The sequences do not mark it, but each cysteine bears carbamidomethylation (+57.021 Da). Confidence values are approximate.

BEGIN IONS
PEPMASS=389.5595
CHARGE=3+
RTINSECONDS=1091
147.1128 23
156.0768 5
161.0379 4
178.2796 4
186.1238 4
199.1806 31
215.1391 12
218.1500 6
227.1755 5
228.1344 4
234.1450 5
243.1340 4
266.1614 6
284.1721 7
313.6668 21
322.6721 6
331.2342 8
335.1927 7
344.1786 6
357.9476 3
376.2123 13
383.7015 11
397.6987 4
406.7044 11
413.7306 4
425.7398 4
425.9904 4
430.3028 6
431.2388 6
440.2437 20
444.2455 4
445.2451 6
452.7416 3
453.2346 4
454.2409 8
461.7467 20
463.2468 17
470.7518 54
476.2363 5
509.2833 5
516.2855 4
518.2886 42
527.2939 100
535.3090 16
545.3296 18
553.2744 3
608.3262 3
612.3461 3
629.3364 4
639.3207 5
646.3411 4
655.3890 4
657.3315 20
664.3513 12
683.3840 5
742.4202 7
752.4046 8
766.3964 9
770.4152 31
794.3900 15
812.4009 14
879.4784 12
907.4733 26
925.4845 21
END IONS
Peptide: ILNVREASHK
Confidence: 0.99
Mods: none | Formula: C50H87N17O15 | Calculated mass: 1165.6568 Da | Precursor mass error: -0.1 ppm | Matched intensity: 39% | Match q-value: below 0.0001 | Residues whose order the peaks leave open: V4-S8
Identified fragments: y1 147.1128 | a2 199.1806 | b2 227.1755 | y2-18 266.1614 | y2 284.1721 | y7^2 413.7306 | y8-18^2 461.7467 | y8^2 470.7518 | y9-18^2 518.2886 | y9^2 527.2939 | y5-18 553.2744

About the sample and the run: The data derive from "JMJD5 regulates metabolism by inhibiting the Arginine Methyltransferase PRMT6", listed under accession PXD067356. The study's record names Homo sapiens and Mus musculus. Sample details: genotype: JMJD5 catalytically dead mutant. The proteins were cleaved with trypsin. The instrument in this experiment was Orbitrap Fusion Lumos; ions were fragmented by HCD.